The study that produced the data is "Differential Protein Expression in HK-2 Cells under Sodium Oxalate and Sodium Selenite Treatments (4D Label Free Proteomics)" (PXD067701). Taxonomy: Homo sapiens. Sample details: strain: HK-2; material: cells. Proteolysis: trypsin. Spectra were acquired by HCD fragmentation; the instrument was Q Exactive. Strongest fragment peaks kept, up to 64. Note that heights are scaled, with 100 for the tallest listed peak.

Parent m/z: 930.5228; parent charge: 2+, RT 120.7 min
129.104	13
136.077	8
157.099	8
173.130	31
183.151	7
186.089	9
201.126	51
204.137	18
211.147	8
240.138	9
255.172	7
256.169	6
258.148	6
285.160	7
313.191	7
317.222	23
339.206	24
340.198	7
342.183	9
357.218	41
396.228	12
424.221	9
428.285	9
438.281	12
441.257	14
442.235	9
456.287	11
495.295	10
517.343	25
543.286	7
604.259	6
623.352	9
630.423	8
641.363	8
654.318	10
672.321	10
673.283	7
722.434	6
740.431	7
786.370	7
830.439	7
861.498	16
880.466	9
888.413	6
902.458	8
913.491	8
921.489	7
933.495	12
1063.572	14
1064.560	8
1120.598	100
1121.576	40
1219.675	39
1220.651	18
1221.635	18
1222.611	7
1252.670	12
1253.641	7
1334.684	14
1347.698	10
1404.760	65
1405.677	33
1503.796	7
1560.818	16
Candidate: TVVGVGQVGMAC(cam)AISILGK - 0.99
Mods: carbamidomethylation on C12 | Molecular formula: C80H142N22O24S2 | Calculated mass: 1859.0009 Da | Precursor error: +16.2 ppm | Bonds covered: 13 of 18 | Measured neutral mass: 1859.031 Da | Residues the ladder does not order: T1-V2, M10-A11, C12-A13, S15-I16, G18-K19
Fragment annotation: 129.104 is y1-18, 157.099 is internal-VG, 173.130 is a2, 186.089 is internal-GQ, 201.126 is b2, 204.137 is y2, 256.169 is internal-VVG, 285.160 is internal-VGQ, 313.191 is internal-VGVG, 317.222 is y3, 339.206 is b4-18, 342.183 is internal-GVGQ, 357.218 is b4, 438.281 is b5-18, 456.287 is b5, 495.295 is b6-18, 517.343 is y5, 623.352 is b7-18, 630.423 is y6, 641.363 is b7, 722.434 is b8-18, 740.431 is b8, 830.439 is y17^2, 861.498 is y8, 921.489 is parent-18^2, 1063.572 is y10, 1120.598 is y11, 1219.675 is y12, 1347.698 is y13, 1404.760 is y14, 1503.796 is y15, 1560.818 is y16